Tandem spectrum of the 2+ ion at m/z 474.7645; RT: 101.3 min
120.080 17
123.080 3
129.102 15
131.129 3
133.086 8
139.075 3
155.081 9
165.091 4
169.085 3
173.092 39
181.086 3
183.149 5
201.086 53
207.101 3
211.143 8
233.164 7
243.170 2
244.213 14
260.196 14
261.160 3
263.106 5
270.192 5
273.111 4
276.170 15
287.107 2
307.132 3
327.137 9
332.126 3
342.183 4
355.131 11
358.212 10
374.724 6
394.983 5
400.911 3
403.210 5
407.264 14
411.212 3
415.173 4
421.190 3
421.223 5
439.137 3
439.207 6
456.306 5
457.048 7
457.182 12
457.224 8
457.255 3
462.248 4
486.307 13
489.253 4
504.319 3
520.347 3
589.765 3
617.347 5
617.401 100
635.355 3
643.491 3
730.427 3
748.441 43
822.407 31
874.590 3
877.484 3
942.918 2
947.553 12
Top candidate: AEMPLFKL (confidence 0.99)
PTMs: none; Share of listed intensity explained: 59%; Protein: Protein GPR108 (GPR108, Q9NPR9); Species: Homo sapiens; Order taken from the database: K7-L8
Peaks accounted for:
- 617.401: y5
- 201.086: b2
- 748.441: y6
- 173.092: a2
- 120.080: F immonium
- 276.170: internal FK
- 407.264: y3
- 260.196: y2
- 486.307: internal PLFK
- 358.212: internal PLF
- 211.143: internal PL
- 233.164: internal LF-28
- 374.724: y6^2+
- 183.149: internal PL-28
- 489.253: internal MPLF
- 342.183: internal MPL
- 261.160: internal LF
- 877.484: y7
- 520.347: y4
- 332.126: b3
- 243.170: y2-17

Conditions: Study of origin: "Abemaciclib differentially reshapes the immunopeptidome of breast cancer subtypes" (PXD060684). Sample source (organism): Homo sapiens. Enzyme: none (no digestion step). These spectra were measured on LTQ FT.